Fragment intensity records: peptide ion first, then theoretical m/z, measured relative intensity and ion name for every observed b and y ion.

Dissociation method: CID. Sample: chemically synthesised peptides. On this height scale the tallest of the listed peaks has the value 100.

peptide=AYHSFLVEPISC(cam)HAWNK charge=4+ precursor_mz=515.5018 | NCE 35
147.113; 1 = y1
186.587; 1 = b3++
219.115; 1 = y5+++
224.121; 1 = y3++
230.103; 1 = b4++
235.108; 1 = b2
259.640; 1 = y4++
261.156; 1 = y2
272.459; 1 = y6+++
301.469; 1 = y7+++
303.637; 1 = b5++
328.169; 1 = y5++
339.164; 1 = y8+++
360.179; 5 = b6++
372.167; 37 = b3
409.713; 9 = b7++
414.529; 3 = y10+++
447.552; 6 = y11+++
451.701; 9 = y7++
459.199; 1 = b4
474.235; 23 = b8++
485.247; 1 = y12+++
508.243; 2 = y8++
518.272; 1 = y4
522.761; 1 = b9++
534.270; 1 = y13+++
556.769; 100 = y9++
563.280; 1 = y14+++
579.303; 1 = b10++
600.284; 1 = b15+++
606.267; 1 = b5
621.290; 26 = y10++
638.298; 1 = b16+++
655.331; 1 = y5
663.321; 1 = y16+++
670.824; 11 = y11++
719.351; 9 = b6
727.366; 1 = y12++
771.364; 1 = b13++
815.362; 1 = y6
818.420; 7 = b7
844.417; 1 = y14++
902.394; 1 = y7
912.946; 1 = y15++
947.462; 6 = b8
956.944; 1 = b16++
1015.478; 1 = y8
1112.531; 1 = y9

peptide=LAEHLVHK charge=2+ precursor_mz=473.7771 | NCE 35
147.113; 20 = y1
185.128; 20 = b2
226.119; 2 = b4++
282.661; 1 = b5++
284.172; 15 = y2
317.195; 10 = y5++
332.195; 1 = b6++
381.716; 49 = y6++
383.240; 25 = y3
400.724; 25 = b7++
417.235; 68 = y7++
451.230; 37 = b4
496.324; 28 = y4
564.314; 35 = b5
633.383; 46 = y5
663.382; 51 = b6
762.426; 43 = y6
800.441; 100 = b7
833.463; 7 = y7

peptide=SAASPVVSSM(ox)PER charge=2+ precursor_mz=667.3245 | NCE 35
230.114; 3 = b3
304.162; 1 = y2
317.146; 16 = b4
401.214; 31 = y3
411.195; 1 = y7++
414.198; 1 = b5
460.729; 1 = y8++
509.255; 58 = y9++
513.267; 11 = b6
548.250; 12 = y4
552.771; 34 = y10++
588.290; 16 = y11++
612.335; 23 = b7
623.808; 1 = y12++
635.282; 25 = y5
699.367; 7 = b8
722.314; 58 = y6
786.399; 5 = b9
821.382; 32 = y7
920.451; 7 = y8
933.435; 21 = b10
1017.503; 100 = y9
1030.487; 1 = b11
1104.535; 11 = y10
1159.530; 3 = b12
1175.573; 3 = y11
1246.610; 1 = y12

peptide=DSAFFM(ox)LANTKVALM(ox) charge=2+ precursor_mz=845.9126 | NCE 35
274.103; 2 = b3
279.137; 20 = y2
350.174; 20 = y3
421.172; 5 = b4
432.236; 1 = y8++
449.243; 17 = y4
562.296; 3 = y10++
568.240; 10 = b5
577.338; 33 = y5
635.830; 10 = y11++
671.329; 9 = b12++
678.385; 39 = y6
706.848; 21 = b13++
709.365; 15 = y12++
715.276; 21 = b6
744.883; 4 = y13++
763.390; 62 = b14++
788.399; 9 = y14++
792.428; 44 = y7
828.360; 100 = b7
863.466; 28 = y8
899.397; 27 = b8
976.550; 18 = y9
1013.440; 20 = b9
1114.487; 29 = b10
1123.585; 22 = y10
1242.582; 19 = b11
1270.653; 15 = y11
1341.651; 52 = b12
1412.688; 42 = b13
1417.722; 1 = y12
1525.772; 45 = b14